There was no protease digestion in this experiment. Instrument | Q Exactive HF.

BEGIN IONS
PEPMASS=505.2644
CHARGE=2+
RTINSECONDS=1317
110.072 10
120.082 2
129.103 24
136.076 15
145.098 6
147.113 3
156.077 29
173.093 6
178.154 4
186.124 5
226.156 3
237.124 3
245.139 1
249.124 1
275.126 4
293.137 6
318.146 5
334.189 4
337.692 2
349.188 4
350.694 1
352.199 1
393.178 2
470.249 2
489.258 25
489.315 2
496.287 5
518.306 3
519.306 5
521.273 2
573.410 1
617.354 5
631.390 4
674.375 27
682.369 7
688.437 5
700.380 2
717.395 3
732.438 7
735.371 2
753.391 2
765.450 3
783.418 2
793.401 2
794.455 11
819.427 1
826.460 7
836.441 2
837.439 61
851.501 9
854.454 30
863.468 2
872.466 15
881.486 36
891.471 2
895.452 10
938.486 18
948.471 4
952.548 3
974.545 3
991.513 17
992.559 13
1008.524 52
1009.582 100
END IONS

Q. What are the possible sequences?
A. ATYGKPVHH, 0.99

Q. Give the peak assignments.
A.
156.077  y(1)
293.137  y(2)
489.258  y(4)
617.354  y(5)
674.375  y(6)
337.692  y(6)^2+
837.439  y(7)
938.486  y(8)
173.093  b(2)
393.178  b(4)
521.273  b(5)
717.395  b(7)
854.454  b(8)
275.126  y(2)-H2O
318.146  b(3)-H2O
836.441  b(8)-H2O
145.098  a(2)
826.460  a(8)
334.189  int PVH
349.188  int YGK
110.072  H immonium
136.076  Y immonium
Probable co-eluting peptide: GTYDAKVKK (2+, m/z 505.29): y(1) 147.113, y(5) 573.410, y(6) 688.437, b(7) 735.371, y(7) 851.501, b(8) 863.468, y(8) 952.548